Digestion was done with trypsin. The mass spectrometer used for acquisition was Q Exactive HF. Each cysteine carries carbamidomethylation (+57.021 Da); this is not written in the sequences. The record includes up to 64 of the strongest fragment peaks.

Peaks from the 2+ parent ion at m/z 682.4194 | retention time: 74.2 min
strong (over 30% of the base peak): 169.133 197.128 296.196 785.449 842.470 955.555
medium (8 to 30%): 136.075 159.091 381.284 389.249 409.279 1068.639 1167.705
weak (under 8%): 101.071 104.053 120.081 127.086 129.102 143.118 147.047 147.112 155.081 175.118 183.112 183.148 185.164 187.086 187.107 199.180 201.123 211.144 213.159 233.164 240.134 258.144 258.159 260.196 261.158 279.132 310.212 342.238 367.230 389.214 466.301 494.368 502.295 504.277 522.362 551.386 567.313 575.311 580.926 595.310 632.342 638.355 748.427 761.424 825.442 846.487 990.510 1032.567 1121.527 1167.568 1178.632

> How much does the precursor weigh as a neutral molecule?
1362.824 Da, the result of (m/z minus 1.00728) times 2.

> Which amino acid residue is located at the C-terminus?
That is arginine (R).

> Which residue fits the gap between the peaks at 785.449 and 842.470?
Gap: 57.021 | Match: glycine (G) | Residue mass: 57.021

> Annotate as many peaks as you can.
y1 +R at 175.118; y3 +IT at 389.249; y4 +D at 504.277; y5 +A at 575.311; y7 +PI at 785.449; y8 +G at 842.470; y9 +L at 955.555; y10 +L at 1068.639; y11 +V at 1167.705; b2 +PV at 197.128; b3 +V at 296.196; b4 +L at 409.279; b5 +L at 522.362; y8-NH3 at 825.442; a2 at 169.133; a4 at 381.284; a5 at 494.368; int GP-CO at 127.086; int GP at 155.081; int PI-CO at 183.148; int VL-CO at 185.164; int PI at 211.144; int VL at 213.159

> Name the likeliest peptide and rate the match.
PVVLLGPIADITR, almost certain, 99%

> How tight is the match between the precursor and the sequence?
Computed m/z 682.4190, giving +0.6 ppm error.